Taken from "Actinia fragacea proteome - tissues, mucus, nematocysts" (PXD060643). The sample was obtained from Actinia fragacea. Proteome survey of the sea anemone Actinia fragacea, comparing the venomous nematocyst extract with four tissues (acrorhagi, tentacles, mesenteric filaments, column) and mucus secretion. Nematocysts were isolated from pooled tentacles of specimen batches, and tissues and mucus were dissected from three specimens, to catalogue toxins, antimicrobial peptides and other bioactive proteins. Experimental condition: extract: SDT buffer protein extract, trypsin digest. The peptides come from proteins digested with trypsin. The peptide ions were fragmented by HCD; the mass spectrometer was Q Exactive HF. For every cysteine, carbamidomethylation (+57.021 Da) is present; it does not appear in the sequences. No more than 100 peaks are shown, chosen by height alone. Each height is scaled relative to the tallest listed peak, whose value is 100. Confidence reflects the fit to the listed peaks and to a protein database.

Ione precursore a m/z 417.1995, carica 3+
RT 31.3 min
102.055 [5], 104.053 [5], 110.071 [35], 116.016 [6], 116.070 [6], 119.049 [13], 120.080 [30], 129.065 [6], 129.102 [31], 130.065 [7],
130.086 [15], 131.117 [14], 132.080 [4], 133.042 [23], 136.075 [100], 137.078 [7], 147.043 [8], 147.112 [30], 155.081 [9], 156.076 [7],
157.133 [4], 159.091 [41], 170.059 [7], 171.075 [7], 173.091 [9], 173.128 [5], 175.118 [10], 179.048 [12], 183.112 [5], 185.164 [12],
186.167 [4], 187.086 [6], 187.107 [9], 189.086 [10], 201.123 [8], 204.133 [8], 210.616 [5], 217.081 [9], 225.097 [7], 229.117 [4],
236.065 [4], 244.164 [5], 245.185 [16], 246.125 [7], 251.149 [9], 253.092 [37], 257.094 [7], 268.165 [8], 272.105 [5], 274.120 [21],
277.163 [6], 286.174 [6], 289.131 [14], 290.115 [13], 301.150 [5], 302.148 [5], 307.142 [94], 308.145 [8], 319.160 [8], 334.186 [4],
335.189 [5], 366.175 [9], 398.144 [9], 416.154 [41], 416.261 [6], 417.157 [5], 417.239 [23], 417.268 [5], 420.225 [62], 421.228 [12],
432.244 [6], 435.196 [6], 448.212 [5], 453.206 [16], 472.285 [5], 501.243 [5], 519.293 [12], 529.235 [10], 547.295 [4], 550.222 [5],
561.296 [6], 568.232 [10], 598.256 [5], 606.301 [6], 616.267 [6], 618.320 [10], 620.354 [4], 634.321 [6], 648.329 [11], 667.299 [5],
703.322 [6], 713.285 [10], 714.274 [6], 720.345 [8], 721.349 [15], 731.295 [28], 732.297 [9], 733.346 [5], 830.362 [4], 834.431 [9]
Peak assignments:
| m/z | ion |
|---|---|
| 147.112 | y1 |
| 307.142 | y2 |
| 420.225 | y3 |
| 210.616 | y3(2+) |
| 519.293 | y4 |
| 634.321 | y5 |
| 721.349 | y6 |
| 834.431 | y7 |
| 529.235 | b4 |
| 616.267 | b5 |
| 731.295 | b6 |
| 830.362 | b7 |
| 129.102 | y1-18 |
| 130.086 | y1-17 |
| 289.131 | y2-18 |
| 290.115 | y2-17 |
| 398.144 | b3-18 |
| 598.256 | b5-18 |
| 713.285 | b6-18 |
| 501.243 | a4 |
| 173.128 | internal LS-28 |
| 183.112 | internal LS-18 |
| 201.123 | internal LS |
| 225.097 | internal DH-28 |
| 246.125 | internal LC-28 |
| 251.149 | internal HL |
| 253.092 | internal DH |
| 274.120 | internal LC |
| 366.175 | internal DHL |
| 453.206 | internal DHLS |
| 110.071 | immonium H |
| 133.042 | immonium C(cam) |
| 136.075 | immonium Y |
| 137.078 | immonium Y iso1 |
| 308.145 | y2 iso1 |
| 421.228 | y3 iso1 |
| 732.297 | b6 iso1 |
Interpretation: YDHLSDVLCK 0.99
Formula: C54H84N14O18S
Calculated mass: 1248.5809 Da
Precursor mass error: -3.4 ppm
Bond coverage: 7 of 9
Precursor neutral mass: 1248.577 Da
Residues the ladder does not order: Y1-H3